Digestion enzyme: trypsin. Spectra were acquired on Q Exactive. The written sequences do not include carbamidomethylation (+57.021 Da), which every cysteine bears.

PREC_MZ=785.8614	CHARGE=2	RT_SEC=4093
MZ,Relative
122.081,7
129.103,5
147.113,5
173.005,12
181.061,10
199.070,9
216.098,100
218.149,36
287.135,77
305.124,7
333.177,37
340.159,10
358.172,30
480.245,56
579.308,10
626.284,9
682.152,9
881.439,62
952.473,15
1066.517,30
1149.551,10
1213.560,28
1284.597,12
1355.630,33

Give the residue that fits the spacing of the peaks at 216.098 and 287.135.
Observed 71.037, residue mass 71.037, matched to alanine (A).

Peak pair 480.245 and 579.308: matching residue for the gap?
The separation is 99.063, consistent with valine (V) at residue mass 99.068.

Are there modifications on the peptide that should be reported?
Yes. What should be reported: oxidation on M5.

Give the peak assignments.
129.103 y1-18
147.113 y1
199.070 b2-17
216.098 b2
218.149 y2
287.135 b3
333.177 y3
340.159 b4-18
358.172 b4
480.245 y4
579.308 y5
881.439 y8
952.473 y9
1066.517 y10
1149.551 y11-64
1213.560 y11
1284.597 y12
1355.630 y13

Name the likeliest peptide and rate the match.
SQAAM(+15.99)NASNTVFDAK
P(correct): 99%

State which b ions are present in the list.
b2, b3 and b4.